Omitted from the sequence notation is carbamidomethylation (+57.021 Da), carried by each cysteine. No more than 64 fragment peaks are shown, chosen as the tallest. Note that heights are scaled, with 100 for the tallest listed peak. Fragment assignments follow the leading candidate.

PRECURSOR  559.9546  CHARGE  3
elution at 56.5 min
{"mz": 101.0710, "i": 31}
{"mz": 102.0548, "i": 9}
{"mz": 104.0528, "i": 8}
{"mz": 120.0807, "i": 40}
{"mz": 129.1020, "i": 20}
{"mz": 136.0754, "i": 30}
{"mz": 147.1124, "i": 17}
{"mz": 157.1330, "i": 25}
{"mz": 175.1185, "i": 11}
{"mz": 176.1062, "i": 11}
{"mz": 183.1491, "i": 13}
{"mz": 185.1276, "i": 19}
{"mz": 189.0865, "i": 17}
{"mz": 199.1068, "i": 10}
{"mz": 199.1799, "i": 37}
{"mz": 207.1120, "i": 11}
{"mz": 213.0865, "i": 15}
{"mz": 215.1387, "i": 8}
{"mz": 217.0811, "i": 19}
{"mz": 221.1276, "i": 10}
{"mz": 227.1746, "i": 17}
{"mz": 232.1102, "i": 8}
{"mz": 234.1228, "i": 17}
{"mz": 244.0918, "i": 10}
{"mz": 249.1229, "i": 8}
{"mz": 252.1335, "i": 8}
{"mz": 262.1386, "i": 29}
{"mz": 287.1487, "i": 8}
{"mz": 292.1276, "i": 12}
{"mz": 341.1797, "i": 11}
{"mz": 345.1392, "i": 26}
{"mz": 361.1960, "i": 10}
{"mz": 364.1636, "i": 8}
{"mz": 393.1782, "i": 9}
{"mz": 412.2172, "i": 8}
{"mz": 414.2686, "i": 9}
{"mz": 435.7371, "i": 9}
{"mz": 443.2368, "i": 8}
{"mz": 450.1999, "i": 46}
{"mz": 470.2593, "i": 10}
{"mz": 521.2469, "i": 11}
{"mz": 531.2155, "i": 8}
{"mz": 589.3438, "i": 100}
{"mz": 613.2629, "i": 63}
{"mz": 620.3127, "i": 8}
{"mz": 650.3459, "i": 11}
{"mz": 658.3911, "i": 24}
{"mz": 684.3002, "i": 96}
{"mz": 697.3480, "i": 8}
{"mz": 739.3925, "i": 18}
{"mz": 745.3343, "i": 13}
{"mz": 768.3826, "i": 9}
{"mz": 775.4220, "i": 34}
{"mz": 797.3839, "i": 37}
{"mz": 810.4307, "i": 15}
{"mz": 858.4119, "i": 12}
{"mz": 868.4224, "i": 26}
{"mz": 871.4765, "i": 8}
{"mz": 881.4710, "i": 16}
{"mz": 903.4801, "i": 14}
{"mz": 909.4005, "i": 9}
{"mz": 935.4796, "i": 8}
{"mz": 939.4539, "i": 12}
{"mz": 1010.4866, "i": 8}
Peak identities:
147.1124  y1
262.1386  y2
393.1782  y3
450.1999  y4
613.2629  y5
684.3002  y6
797.3839  y7
868.4224  y8
939.4539  y9
1010.4866  y10
227.1746  b2
470.2593  b4
739.3925  b7
810.4307  b8
881.4710  b9
129.1020  y1-H2O
650.3459  b6-H2O
199.1799  a2
157.1330  internal AI-CO
185.1276  internal AI
199.1068  internal PT
244.0918  internal NE
292.1276  internal AYG
341.1797  internal PTAA
412.2172  internal PTAAA
102.0548  imm. E
104.0528  imm. M
136.0754  imm. Y
Peptide: IINEPTAAAIAYGMDK
Confidence: 0.99
Chemical formula: C74H120N18O24S
Calculated monoisotopic mass: 1676.8444 Da
Error: -1.4 ppm
Observed mass: 1676.842 Da
Residues the ladder does not order: N3-E4, P5-T6

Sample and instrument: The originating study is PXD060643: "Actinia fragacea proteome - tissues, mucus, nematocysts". Taxonomy: Actinia fragacea. Sample details: material: nematocysts; extract: SDT buffer protein extract, trypsin digest. Digestion: trypsin. Acquisition instrument: Q Exactive HF.